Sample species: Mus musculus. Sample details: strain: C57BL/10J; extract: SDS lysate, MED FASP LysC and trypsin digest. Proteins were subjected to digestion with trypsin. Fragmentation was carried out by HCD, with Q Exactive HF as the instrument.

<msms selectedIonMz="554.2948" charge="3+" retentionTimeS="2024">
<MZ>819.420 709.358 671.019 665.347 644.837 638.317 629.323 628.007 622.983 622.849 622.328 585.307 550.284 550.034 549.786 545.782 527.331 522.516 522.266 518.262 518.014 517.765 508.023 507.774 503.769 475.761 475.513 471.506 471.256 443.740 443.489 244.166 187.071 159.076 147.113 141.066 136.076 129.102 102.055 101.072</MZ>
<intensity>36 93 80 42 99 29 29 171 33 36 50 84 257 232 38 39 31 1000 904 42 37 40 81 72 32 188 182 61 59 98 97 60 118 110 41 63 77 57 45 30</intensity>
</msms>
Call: TRTIRSPYTPDEPK
P(correct): 60%
Could also be: none of these, probability 40%
Ions assigned:
m/z 102.06: immonium E
m/z 129.10: y1-18
m/z 136.08: immonium Y
m/z 147.11: y1
m/z 244.17: y2
m/z 644.84: b11^2
m/z 709.36: b12^2